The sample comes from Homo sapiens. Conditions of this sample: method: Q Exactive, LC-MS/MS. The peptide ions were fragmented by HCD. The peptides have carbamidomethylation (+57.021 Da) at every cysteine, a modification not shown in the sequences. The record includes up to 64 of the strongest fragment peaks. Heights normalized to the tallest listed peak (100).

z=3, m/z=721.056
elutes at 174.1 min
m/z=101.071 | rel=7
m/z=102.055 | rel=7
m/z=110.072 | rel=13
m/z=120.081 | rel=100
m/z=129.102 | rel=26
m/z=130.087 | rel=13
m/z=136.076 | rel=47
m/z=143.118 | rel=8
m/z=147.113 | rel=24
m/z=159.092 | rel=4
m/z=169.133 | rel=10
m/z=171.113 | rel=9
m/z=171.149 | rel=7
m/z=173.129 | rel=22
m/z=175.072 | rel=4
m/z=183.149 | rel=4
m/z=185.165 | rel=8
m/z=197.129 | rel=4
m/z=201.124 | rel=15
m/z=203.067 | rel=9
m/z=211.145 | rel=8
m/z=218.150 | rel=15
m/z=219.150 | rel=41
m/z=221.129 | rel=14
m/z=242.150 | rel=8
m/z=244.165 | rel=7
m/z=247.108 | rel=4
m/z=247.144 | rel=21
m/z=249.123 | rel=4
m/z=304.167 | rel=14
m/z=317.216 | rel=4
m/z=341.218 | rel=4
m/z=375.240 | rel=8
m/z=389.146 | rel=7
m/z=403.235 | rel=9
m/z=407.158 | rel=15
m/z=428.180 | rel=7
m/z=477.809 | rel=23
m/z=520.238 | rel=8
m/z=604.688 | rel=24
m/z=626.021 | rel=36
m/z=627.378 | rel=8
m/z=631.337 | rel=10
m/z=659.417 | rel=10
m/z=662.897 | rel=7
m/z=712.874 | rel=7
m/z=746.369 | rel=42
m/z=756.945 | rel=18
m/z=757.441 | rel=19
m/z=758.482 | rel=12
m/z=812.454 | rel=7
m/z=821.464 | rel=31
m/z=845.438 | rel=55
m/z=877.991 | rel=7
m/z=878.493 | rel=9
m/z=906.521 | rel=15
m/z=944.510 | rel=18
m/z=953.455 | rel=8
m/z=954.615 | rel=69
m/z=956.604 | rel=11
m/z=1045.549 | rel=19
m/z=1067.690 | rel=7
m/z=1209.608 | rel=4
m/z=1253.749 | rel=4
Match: SDFGLESTAGEIPVVAIRTAK
Certainty: 0.99
Elemental formula: C95H157N25O32; Monoisotopic mass: 2160.1426 Da; Intensity explained: 52%; Source protein: Protein disulfide-isomerase A3 (PDIA3, P30101); Location: 312-332
Explained peaks: 147.113 y1 | 218.150 y2 | 659.417 y6 | 758.482 y7 | 954.615 y9 | 477.809 y9++ | 1067.690 y10 | 1253.749 y12 | 627.378 y12++ | 662.897 y13++ | 756.945 y15++ | 821.464 y16++ | 877.991 y17++ | 906.521 y18++ | 203.067 b2 | 407.158 b4 | 520.238 b5 | 129.102 y1-H2O | 130.087 y1-NH3 | 201.124 y2-NH3 | 812.454 y16-H2O++ | 389.146 b4-H2O | 175.072 a2 | 143.118 GL-CO internal | 169.133 PV-CO internal | 171.113 GL internal | 183.149 IP-CO internal | 197.129 PV internal | 211.145 IP internal | 102.055 Imm-E | 120.081 Imm-F | 757.441 y15++ 13C | 878.493 y17++ 13C